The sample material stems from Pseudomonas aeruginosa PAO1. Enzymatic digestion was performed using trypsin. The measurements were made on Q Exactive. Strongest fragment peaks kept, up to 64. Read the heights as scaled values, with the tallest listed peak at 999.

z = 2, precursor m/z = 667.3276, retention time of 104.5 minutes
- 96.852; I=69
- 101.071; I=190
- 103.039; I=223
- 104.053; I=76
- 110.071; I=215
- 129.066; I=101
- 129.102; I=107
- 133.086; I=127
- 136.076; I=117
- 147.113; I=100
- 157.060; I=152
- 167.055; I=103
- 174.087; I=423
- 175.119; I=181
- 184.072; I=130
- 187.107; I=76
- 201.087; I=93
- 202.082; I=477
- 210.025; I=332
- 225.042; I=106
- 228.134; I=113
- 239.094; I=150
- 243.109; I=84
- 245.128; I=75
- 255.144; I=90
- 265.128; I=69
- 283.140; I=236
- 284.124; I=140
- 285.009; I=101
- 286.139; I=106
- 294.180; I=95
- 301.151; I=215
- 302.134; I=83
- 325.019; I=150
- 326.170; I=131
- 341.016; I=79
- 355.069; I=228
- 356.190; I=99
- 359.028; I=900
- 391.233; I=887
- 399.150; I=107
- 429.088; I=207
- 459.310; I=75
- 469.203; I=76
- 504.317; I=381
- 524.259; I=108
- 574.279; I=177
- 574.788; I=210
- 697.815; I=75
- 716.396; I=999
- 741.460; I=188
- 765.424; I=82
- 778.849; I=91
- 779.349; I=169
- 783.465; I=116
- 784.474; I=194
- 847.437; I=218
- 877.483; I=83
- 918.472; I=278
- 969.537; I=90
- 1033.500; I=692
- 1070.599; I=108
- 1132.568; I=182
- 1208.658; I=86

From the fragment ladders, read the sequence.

Precursor: m/z 667.3276; charge: 2+; neutral mass: 1332.641 Da.

y ladder, starting at 19.018 for water plus a proton, read from the C-terminus:
y1 147.113: +128.095 = K
y2 294.180: +147.067 = F
y3 391.233: +97.053 = P
y4 504.317: +113.084 = L/I
y6 716.396: +212.079 = a gap that could be D + P
y7 847.437: +131.041 = M
y8 918.472: +71.035 = A
y9 1033.500: +115.028 = D
y10 1132.568: +99.068 = V
Subtract the last y ion from the whole peptide (MH+): 201.08 = a gap that could be N + S

In the b series, reading runs from the N-terminus and begins at a proton (1.007):
b2 202.082: +201.075 = a gap that could be N + S
b3 301.151: +99.069 = V

From these steps alone: [201.075]VDAM[212.079]LPFK. L is written for L/I.

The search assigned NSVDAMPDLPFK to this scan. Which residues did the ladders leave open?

201.075: NS, 201.075 by calculation
212.079: PD, 212.080 by calculation
The whole peptide comes to 1332.638 Da, against 1332.641 measured.

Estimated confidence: almost certain, 99%
Fragment annotation:
M immonium	104.053
y1-H2O	129.102
y1	147.113
a2	174.087
b2-H2O	184.072
int(SV)	187.107
b2	202.082
int(PF)	245.128
b3-H2O	283.140
b3-NH3	284.124
int(VDA)	286.139
y2	294.180
b3	301.151
int(SVD)	302.134
int(PDL)	326.170
y3	391.233
b4-NH3	399.150
b5-H2O	469.203
y4	504.317
y6	716.396
y7	847.437
y8	918.472
y9	1033.500
y10	1132.568